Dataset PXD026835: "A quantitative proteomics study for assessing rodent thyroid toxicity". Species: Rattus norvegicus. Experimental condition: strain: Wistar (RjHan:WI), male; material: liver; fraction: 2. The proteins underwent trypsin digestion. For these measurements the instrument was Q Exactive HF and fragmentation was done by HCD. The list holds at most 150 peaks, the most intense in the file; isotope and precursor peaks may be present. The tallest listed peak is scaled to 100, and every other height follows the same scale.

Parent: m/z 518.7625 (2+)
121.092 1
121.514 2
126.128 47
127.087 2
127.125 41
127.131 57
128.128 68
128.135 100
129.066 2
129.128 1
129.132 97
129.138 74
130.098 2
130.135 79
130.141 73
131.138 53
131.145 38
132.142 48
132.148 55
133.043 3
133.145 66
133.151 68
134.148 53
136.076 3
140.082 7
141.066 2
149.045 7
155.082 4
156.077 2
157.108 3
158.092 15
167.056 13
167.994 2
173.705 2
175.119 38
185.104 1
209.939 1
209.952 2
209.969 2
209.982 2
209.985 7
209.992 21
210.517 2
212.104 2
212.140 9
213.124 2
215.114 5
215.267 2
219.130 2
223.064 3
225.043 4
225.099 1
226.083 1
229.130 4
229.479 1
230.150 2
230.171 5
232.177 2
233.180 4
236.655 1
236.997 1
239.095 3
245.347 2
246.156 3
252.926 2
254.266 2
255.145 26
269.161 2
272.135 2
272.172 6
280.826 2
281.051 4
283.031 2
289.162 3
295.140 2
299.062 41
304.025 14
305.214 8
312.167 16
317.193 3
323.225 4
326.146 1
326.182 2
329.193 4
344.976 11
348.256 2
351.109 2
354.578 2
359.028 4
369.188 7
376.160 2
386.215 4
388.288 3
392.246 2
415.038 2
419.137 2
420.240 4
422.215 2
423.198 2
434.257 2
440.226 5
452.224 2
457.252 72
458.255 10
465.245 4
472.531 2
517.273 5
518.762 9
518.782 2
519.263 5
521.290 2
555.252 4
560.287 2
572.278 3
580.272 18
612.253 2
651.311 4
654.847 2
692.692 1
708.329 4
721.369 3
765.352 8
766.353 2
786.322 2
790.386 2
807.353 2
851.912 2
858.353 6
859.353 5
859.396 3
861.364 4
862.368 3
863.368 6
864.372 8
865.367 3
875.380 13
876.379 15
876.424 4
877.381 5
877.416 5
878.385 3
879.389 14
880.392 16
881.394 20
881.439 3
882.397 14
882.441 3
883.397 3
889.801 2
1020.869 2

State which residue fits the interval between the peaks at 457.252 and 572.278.
A gap of 115.026 fits aspartate (D), residue mass 115.027.

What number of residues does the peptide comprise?
Its length is 7 residues.

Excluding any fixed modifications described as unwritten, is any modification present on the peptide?
Yes, record a TMTpro tag on the N-terminus and carbamidomethylation on C1.

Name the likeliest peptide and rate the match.
(+304.21)-C(+57.02)DAGGPR
Estimated probability: 0.99
Alternative assignments: n/a

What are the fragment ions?
tag reporter 126.13; tag reporter 127.13; tag reporter 127.13; tag reporter 128.13; tag reporter 128.14; tag reporter 129.13; tag reporter 129.13; tag reporter 129.14; tag reporter 130.14; tag reporter 130.14; tag reporter 131.14; tag reporter 131.15; tag reporter 132.14; tag reporter 132.15; Imm-C(cam) 133.04; tag reporter 133.15; tag reporter 133.15; tag reporter 134.15; y1-H2O+ 157.11; y1-NH3+ 158.09; y1+ 175.12; int. GGP 212.10; y5++ 229.13; y2-NH3+ 255.15; y2+ 272.17; cleaved tag 305.21; y3-NH3+ 312.17; y3+ 329.19; y4-NH3+ 369.19; y4+ 386.22; y5-NH3+ 440.23; y5+ 457.25; y5+ 13C 458.26; b1+ 465.25; p++ 518.76; p++ 13C 519.26; y6-NH3+ 555.25; y6+ 572.28; b2+ 580.27; b3+ 651.31; b4+ 708.33; b5+ 765.35; b5+ 13C 766.35

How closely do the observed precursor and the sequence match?
The error is +1.2 ppm relative to the theoretical m/z of 518.7619.